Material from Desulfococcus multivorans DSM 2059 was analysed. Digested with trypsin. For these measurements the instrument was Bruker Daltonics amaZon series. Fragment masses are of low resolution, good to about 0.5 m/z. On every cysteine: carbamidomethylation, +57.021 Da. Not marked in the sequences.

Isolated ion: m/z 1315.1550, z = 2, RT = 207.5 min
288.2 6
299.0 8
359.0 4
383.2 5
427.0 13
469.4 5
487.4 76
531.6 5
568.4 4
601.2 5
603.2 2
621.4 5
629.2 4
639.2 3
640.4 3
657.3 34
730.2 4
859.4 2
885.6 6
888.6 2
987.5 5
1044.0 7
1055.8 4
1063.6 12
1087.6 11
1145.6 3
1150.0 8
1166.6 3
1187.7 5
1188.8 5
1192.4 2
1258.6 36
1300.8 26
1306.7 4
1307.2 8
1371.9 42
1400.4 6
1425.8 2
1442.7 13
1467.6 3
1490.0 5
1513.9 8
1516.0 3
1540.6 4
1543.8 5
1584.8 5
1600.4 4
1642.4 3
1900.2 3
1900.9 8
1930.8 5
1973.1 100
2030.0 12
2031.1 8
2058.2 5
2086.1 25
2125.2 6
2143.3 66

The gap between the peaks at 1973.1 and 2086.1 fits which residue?
Gap: 113.0 | Match: leucine or isoleucine (L/I) | Residue mass: 113.1

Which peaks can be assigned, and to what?
y4 (487.4), y8 (987.5), y11 (1258.6), y13 (1442.7), y14 (1513.9), y15 (1584.8), y19 (1973.1), y20 (2086.1), y22(2+) (1150.0), b6 (657.3), b12 (1187.7), b13 (1300.8), b14 (1371.9), b16 (1543.8), b19 (1900.9), b20 (2030.0), b21 (2143.3), y4-H2O (469.4), y13-NH3 (1425.8), b4-H2O (427.0), b6-H2O (639.2), b21-H2O (2125.2), b20+i (2031.1)

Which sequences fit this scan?
TTELVIPGYAAAIAGDVEEELPGWK (high, 99%)

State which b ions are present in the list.
b6, b12, b13, b14, b16, b19, b20 and b21.

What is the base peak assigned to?
m/z 1973.1 is assigned as y19, that is, the last 19 residues (PGYAAAIAGDVEEELPGWK), charge 1+.

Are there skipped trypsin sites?
No missed sites.

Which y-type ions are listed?
y4, y8, y11, y13, y14, y15, y19, y20 and y22.